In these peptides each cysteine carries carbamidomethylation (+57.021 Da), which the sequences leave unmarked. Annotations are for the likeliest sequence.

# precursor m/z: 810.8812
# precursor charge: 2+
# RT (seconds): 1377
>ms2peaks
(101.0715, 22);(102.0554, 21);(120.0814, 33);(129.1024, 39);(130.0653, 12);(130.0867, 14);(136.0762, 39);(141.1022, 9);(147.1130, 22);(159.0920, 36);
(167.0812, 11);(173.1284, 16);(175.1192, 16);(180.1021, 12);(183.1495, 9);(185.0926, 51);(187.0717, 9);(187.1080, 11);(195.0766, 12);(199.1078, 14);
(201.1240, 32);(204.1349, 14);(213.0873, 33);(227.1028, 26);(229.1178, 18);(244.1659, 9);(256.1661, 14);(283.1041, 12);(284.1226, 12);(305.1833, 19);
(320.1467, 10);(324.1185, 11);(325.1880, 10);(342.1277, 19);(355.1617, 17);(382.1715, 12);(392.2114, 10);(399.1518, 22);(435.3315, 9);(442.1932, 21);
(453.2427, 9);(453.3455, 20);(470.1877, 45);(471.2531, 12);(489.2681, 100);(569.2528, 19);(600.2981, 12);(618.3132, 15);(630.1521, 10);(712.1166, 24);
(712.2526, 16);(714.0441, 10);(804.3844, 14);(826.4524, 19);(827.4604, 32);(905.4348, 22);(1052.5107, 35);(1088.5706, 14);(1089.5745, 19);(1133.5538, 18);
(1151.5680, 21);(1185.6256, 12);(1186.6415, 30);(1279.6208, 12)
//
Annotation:
mz,ion
147.11,y1
204.13,y2
305.18,y3
392.21,y4
489.27,y5
618.31,y6
804.38,y7
905.43,y8
1052.51,y9
1151.57,y10
1279.62,y12
213.09,b2
342.13,b3
399.15,b4
470.19,b5
569.25,b6
129.10,y1-H2O
130.09,y1-NH3
187.11,y2-NH3
471.25,y5-H2O
600.30,y6-H2O
1133.55,y10-H2O
195.08,b2-H2O
324.12,b3-H2O
185.09,a2
442.19,a5
187.07,EG internal
199.11,PE-CO internal
227.10,PE internal
284.12,PEG internal
355.16,PEGA internal
102.06,immonium E
120.08,immonium F
159.09,immonium W
Candidates, best first:
#1 DPEGAVFTWEPSTGK, 0.99
Molecular formula: C73H105N17O25 | Theoretical neutral mass: 1619.7468 Da | Mass error: +0.7 ppm | Explained intensity: 62% | Bonds covered: 13 of 14 | Neutral mass: 1619.748 Da

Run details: Proteins were digested with trypsin. Precursors were fragmented using HCD; instrument: Q Exactive HF.